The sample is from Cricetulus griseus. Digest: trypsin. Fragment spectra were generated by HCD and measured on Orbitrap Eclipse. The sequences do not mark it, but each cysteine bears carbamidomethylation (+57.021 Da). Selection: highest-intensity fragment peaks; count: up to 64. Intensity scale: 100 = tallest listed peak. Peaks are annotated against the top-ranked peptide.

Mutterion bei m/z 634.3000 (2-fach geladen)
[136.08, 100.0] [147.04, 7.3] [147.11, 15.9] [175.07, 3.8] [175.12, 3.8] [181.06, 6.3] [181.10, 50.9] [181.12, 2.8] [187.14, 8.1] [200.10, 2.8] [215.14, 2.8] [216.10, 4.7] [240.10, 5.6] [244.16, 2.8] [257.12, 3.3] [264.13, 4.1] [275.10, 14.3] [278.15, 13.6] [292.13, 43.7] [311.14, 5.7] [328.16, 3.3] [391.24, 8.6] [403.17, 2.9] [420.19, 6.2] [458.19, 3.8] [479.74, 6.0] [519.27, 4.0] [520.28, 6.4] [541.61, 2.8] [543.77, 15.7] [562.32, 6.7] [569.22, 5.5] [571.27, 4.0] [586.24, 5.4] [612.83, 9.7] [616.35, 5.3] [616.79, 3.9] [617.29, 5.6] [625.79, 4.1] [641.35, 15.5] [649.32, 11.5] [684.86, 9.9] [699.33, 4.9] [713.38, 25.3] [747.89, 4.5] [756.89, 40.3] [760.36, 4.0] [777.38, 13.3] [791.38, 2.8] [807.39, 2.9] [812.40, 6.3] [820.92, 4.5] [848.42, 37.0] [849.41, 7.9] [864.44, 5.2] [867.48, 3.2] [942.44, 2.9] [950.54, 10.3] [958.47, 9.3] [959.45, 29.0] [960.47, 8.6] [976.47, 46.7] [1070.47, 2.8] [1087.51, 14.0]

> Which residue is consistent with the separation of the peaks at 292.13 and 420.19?
Subtraction gives 128.06, which matches the residue mass of glutamine (Q) (128.06).

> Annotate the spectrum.
147.11 [y(1) +K], 278.15 [y(2) +M], 391.24 [y(3) +I], 520.28 [y(4) +E], 649.32 [y(5) +E], 777.38 [y(6) +Q], 848.42 [y(7) +A], 976.47 [y(8) +Q], 292.13 [b(2) +YQ], 420.19 [b(3) +Q], 760.36 [y(6)-NH3], 958.47 [y(8)-H2O], 959.45 [y(8)-NH3], 479.74 [y(8)-H2O++], 1087.51 [y(9)-NH3], 543.77 [y(9)-H2O++], 275.10 [b(2)-NH3], 403.17 [b(3)-NH3], 264.13 [a(2)], 625.79 [prec-NH3++], 200.10 [QA internal], 257.12 [QQ internal], 328.16 [QQA internal], 458.19 [AQEE internal], 136.08 [imm Y]

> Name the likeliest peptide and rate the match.
YQQAQEEIMK, probability 0.99

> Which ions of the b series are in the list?
b2 and b3.